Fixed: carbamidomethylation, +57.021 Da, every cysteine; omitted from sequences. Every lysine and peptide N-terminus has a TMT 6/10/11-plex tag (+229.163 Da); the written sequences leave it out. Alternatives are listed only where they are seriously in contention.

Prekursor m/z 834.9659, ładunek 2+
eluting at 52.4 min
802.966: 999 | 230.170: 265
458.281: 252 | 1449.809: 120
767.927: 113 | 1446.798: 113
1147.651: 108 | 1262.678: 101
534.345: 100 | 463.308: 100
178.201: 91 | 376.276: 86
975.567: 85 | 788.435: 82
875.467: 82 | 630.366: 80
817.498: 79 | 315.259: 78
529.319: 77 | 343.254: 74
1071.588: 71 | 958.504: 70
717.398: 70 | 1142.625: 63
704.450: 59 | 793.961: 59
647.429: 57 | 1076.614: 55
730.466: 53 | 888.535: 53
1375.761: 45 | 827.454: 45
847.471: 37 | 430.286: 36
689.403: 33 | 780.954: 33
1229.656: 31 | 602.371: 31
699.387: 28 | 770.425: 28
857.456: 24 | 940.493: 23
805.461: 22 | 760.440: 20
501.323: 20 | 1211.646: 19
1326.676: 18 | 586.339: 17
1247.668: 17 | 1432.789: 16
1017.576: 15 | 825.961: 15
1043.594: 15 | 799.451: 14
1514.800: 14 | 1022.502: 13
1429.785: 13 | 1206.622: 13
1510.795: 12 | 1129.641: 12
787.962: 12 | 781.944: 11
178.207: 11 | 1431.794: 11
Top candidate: IDATSASM[+15.9949]LASK
Estimated probability: 99%
Modified residues: oxidation on M8
Elemental formula: C65[13C]8H127N15[15N]2O24S
Calculated monoisotopic mass: 1667.9170 Da
Error: +0.2 ppm
Intensity explained: 79%
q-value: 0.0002
Protein: Protein disulfide-isomerase A4 (Pdia4, P08003)
Location: 113-124
Species: Mus musculus
Precursor neutral mass: 1667.917 Da
Fragment ions:
230.170,whole tag
315.259,a_1
343.254,b_1
376.276,y_1
430.286,a_2
458.281,b_2
463.308,y_2
501.323,a_3
529.319,b_3
534.345,y_3
602.371,a_4
630.366,b_4
647.429,y_4
689.403,a_5
699.387,b_5-H2O
717.398,b_5
730.466,y_5-CH4SO
760.440,a_6
770.425,b_6-H2O
788.435,b_6
802.966,precursor-CH4SO++
817.498,y_6-CH4SO
825.961,precursor-H2O++
847.471,a_7
857.456,b_7-H2O
875.467,b_7
888.535,y_7-CH4SO
958.504,b_8-CH4SO
975.567,y_8-CH4SO
1022.502,b_8
1071.588,b_9-CH4SO
1076.614,y_9-CH4SO
1142.625,b_10-CH4SO
1147.651,y_10-CH4SO
1206.622,b_10
1211.646,y_10
1229.656,b_11-CH4SO
1262.678,y_11-CH4SO
1326.676,y_11

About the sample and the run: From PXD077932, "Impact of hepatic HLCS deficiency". Biological source: Mus musculus. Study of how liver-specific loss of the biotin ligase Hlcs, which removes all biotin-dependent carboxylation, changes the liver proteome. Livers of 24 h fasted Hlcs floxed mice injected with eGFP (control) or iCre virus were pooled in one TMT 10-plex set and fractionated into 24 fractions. Peptides were generated by digestion with trypsin. Instrument: Orbitrap Fusion Lumos (fragmentation by HCD).